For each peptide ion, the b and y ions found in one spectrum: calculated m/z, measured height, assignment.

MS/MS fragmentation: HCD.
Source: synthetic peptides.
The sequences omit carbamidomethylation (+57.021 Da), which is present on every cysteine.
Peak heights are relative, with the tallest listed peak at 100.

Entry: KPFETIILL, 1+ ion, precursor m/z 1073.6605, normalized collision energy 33
Masse 226.155 Int. 19 "b2"
Masse 245.186 Int. 2 "y2"
Masse 373.223 Int. 21 "b3"
Masse 502.266 Int. 24 "b4"
Masse 603.314 Int. 37 "b5"
Masse 716.398 Int. 100 "b6"
Masse 829.482 Int. 85 "b7"
Masse 942.566 Int. 36 "b8"

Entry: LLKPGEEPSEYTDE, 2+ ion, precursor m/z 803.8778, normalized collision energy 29
Masse 148.060 Int. 37 "y1"
Masse 227.175 Int. 31 "b2"
Masse 263.087 Int. 100 "y2"
Masse 355.270 Int. 14 "b3"
Masse 364.135 Int. 44 "y3"
Masse 527.198 Int. 23 "y4"
Masse 540.782 Int. 10 "b10^2+"
Masse 622.314 Int. 4 "b11^2+"
Masse 638.387 Int. 17 "b6"
Masse 672.838 Int. 8 "b12^2+"
Masse 730.351 Int. 10 "b13^2+"
Masse 767.430 Int. 49 "b7"
Masse 840.326 Int. 50 "y7"
Masse 951.515 Int. 10 "b9"
Masse 969.368 Int. 7 "y8"
Masse 1080.557 Int. 57 "b10"
Masse 1243.620 Int. 45 "b11"
Masse 1252.485 Int. 81 "y11"
Masse 1344.668 Int. 19 "b12"
Masse 1380.580 Int. 24 "y12"
Masse 1459.695 Int. 6 "b13"

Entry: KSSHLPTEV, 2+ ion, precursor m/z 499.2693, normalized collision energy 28
Masse 118.086 Int. 21 "y1"
Masse 216.134 Int. 3 "b2"
Masse 247.129 Int. 12 "y2"
Masse 277.158 Int. 2 "b5^2+"
Masse 303.166 Int. 2 "b3"
Masse 325.685 Int. 6 "b6^2+"
Masse 348.177 Int. 10 "y3"
Masse 376.208 Int. 21 "b7^2+"
Masse 440.225 Int. 24 "b4"
Masse 440.730 Int. 84 "b8^2+"
Masse 445.229 Int. 82 "y4"
Masse 553.309 Int. 100 "b5"
Masse 558.313 Int. 13 "y5"
Masse 650.362 Int. 6 "b6"
Masse 695.372 Int. 2 "y6"
Masse 751.410 Int. 22 "b7"
Masse 782.404 Int. 2 "y7"
Masse 869.436 Int. 10 "y8"
Masse 880.452 Int. 31 "b8"

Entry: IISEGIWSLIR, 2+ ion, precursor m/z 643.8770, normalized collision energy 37
Masse 175.119 Int. 14 "y1"
Masse 227.175 Int. 17 "b2"
Masse 288.203 Int. 3 "y2"
Masse 314.207 Int. 4 "b3"
Masse 401.287 Int. 3 "y3"
Masse 488.319 Int. 11 "y4"
Masse 500.271 Int. 2 "b5"
Masse 674.398 Int. 28 "y5"
Masse 787.482 Int. 6 "y6"
Masse 844.504 Int. 32 "y7"
Masse 973.547 Int. 12 "y8"
Masse 1060.579 Int. 100 "y9"
Masse 1173.663 Int. 8 "y10"

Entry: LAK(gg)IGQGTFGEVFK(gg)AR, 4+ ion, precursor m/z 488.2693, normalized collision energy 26
Masse 175.119 Int. 8 "y1"
Masse 185.128 Int. 16 "b2"
Masse 214.137 Int. 2 "b3^2+"
Masse 244.651 Int. 3 "y3^2+"
Masse 246.156 Int. 27 "y2"
Masse 299.190 Int. 1 "b5^2+"
Masse 318.185 Int. 30 "y4^2+"
Masse 356.526 Int. 3 "y8^3+"
Masse 363.219 Int. 6 "b6^2+"
Masse 367.719 Int. 17 "y5^2+"
Masse 390.208 Int. 3 "y9^3+"
Masse 427.266 Int. 20 "b3"
Masse 460.751 Int. 9 "y7^2+"
Masse 488.294 Int. 75 "y3"
Masse 534.285 Int. 21 "y8^2+"
Masse 540.350 Int. 14 "b4"
Masse 544.298 Int. 3 "b10^2+"
Masse 584.809 Int. 7 "y9^2+"
Masse 589.316 Int. 3 "y14^3+"
Masse 597.372 Int. 5 "b5"
Masse 608.820 Int. 12 "b11^2+"
Masse 612.995 Int. 11 "y15^3+"
Masse 613.320 Int. 21 "y10^2+"
Masse 635.362 Int. 100 "y4"
Masse 658.354 Int. 3 "b12^2+"
Masse 705.860 Int. 4 "y12^2+"
Masse 725.430 Int. 5 "b6"
Masse 734.431 Int. 29 "y5"
Masse 863.473 Int. 9 "y6"
Masse 883.500 Int. 4 "b8"
Masse 920.495 Int. 23 "y7"
Masse 1067.563 Int. 4 "y8"
Masse 1216.632 Int. 4 "b11"

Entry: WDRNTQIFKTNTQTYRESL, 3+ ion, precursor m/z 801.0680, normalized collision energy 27
Masse 401.186 Int. 3 "b6^2+"
Masse 504.278 Int. 3 "y4"
Masse 645.833 Int. 12 "b10^2+"
Masse 667.341 Int. 3 "y5"
Masse 670.844 Int. 6 "y11^2+"
Masse 702.855 Int. 6 "b11^2+"
Masse 744.378 Int. 9 "y12^2+"
Masse 768.389 Int. 9 "y6"
Masse 800.920 Int. 100 "y13^2+"
Masse 896.447 Int. 9 "y7"
Masse 914.448 Int. 18 "b7"
Masse 997.495 Int. 12 "y8"
Masse 1061.516 Int. 21 "b8"
Masse 1111.538 Int. 15 "y9"
Masse 1189.611 Int. 6 "b9"
Masse 1212.585 Int. 24 "y10"
Masse 1340.680 Int. 6 "y11"

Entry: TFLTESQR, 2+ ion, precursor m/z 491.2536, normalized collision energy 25
Masse 175.119 Int. 2 "y1"
Masse 249.123 Int. 51 "b2"
Masse 303.178 Int. 1 "y2"
Masse 362.207 Int. 7 "b3"
Masse 367.196 Int. 5 "y6^2+"
Masse 390.210 Int. 8 "y3"
Masse 440.730 Int. 3 "y7^2+"
Masse 463.255 Int. 2 "b4"
Masse 519.252 Int. 15 "y4"
Masse 620.300 Int. 61 "y5"
Masse 733.384 Int. 100 "y6"
Masse 880.452 Int. 3 "y7"

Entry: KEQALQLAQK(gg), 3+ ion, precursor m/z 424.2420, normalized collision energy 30
Masse 193.605 Int. 3 "b3^2+"
Masse 195.111 Int. 9 "y2^2+"
Masse 230.629 Int. 7 "y3^2+"
Masse 258.145 Int. 60 "b2"
Masse 261.156 Int. 96 "y1"
Masse 285.666 Int. 12 "b5^2+"
Masse 287.171 Int. 5 "y4^2+"
Masse 349.695 Int. 15 "b6^2+"
Masse 386.203 Int. 16 "b3"
Masse 389.214 Int. 26 "y2"
Masse 457.241 Int. 100 "b4"
Masse 460.251 Int. 29 "y3"
Masse 570.325 Int. 97 "b5"
Masse 573.336 Int. 19 "y4"
Masse 698.383 Int. 86 "b6"
Masse 811.467 Int. 26 "b7"
Masse 882.504 Int. 5 "b8"

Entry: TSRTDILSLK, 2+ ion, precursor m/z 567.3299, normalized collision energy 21
Masse 147.113 Int. 74 "y1"
Masse 260.197 Int. 42 "y2"
Masse 347.229 Int. 41 "y3"
Masse 437.735 Int. 23 "b8^2+"
Masse 561.263 Int. 98 "b5"
Masse 573.397 Int. 74 "y5"
Masse 674.347 Int. 17 "b6"
Masse 787.431 Int. 43 "b7"
Masse 874.463 Int. 69 "b8"
Masse 987.547 Int. 100 "b9"

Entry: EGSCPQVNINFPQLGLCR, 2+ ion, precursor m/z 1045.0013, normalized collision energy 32
Masse 175.119 Int. 9 "y1"
Masse 187.071 Int. 2 "b2"
Masse 274.103 Int. 3 "b3"
Masse 335.150 Int. 11 "y2"
Masse 434.134 Int. 9 "b4"
Masse 448.234 Int. 5 "y3"
Masse 505.255 Int. 28 "y4"
Masse 531.187 Int. 2 "b5"
Masse 618.339 Int. 13 "y5"
Masse 659.245 Int. 6 "b6"
Masse 666.348 Int. 5 "y11^2+"
Masse 746.398 Int. 5 "y6"
Masse 758.314 Int. 6 "b7"
Masse 828.438 Int. 12 "y14^2+"
Masse 843.451 Int. 100 "y7"
Masse 872.357 Int. 2 "b8"
Masse 908.453 Int. 1 "y15^2+"
Masse 985.441 Int. 2 "b9"
Masse 990.519 Int. 33 "y8"
Masse 1099.484 Int. 1 "b10"
Masse 1104.562 Int. 61 "y9"
Masse 1217.646 Int. 24 "y10"
Masse 1331.689 Int. 70 "y11"
Masse 1430.757 Int. 29 "y12"
Masse 1558.816 Int. 6 "y13"
Masse 1655.869 Int. 22 "y14"

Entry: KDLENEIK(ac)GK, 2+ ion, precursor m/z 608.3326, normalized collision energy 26
Masse 147.113 Int. 10 "y1"
Masse 204.134 Int. 51 "y2"
Masse 244.129 Int. 18 "b2"
Masse 357.213 Int. 9 "b3"
Masse 374.240 Int. 36 "y3"
Masse 486.256 Int. 11 "b4"
Masse 487.324 Int. 24 "y4"
Masse 616.366 Int. 13 "y5"
Masse 729.341 Int. 13 "b6"
Masse 730.409 Int. 33 "y6"
Masse 842.425 Int. 21 "b7"
Masse 859.452 Int. 39 "y7"
Masse 972.536 Int. 52 "y8"
Masse 1012.531 Int. 36 "b8"
Masse 1069.552 Int. 17 "b9"
Masse 1087.563 Int. 100 "y9"

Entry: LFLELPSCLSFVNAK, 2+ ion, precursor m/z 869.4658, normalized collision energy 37
Masse 147.113 Int. 4 "y1"
Masse 218.150 Int. 6 "y2"
Masse 261.160 Int. 100 "b2"
Masse 332.193 Int. 18 "y3"
Masse 374.244 Int. 24 "b3"
Masse 431.261 Int. 13 "y4"
Masse 503.286 Int. 15 "b4"
Masse 561.784 Int. 6 "y10^2+"
Masse 578.330 Int. 13 "y5"
Masse 665.362 Int. 19 "y6"
Masse 778.446 Int. 8 "y7"
Masse 938.476 Int. 6 "y8"
Masse 1025.508 Int. 9 "y9"
Masse 1122.561 Int. 45 "y10"
Masse 1235.645 Int. 6 "y11"
Masse 1364.688 Int. 3 "y12"
Masse 1477.772 Int. 2 "y13"

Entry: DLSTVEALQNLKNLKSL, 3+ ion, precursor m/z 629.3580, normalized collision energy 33
Masse 132.102 Int. 19 "y1"
Masse 219.134 Int. 19 "y2"
Masse 229.118 Int. 100 "b2"
Masse 316.150 Int. 10 "b3"
Masse 347.229 Int. 19 "y3"
Masse 417.198 Int. 6 "b4"
Masse 460.313 Int. 3 "y4"
Masse 529.322 Int. 3 "y9^2+"
Masse 574.356 Int. 6 "y5"
Masse 585.864 Int. 10 "y10^2+"
Masse 621.382 Int. 13 "y11^2+"
Masse 685.904 Int. 19 "y12^2+"
Masse 702.451 Int. 10 "y6"
Masse 735.438 Int. 10 "y13^2+"
Masse 785.962 Int. 6 "y14^2+"
Masse 829.478 Int. 16 "y15^2+"
Masse 929.578 Int. 6 "y8"
Masse 1057.636 Int. 6 "y9"
Masse 1170.720 Int. 3 "y10"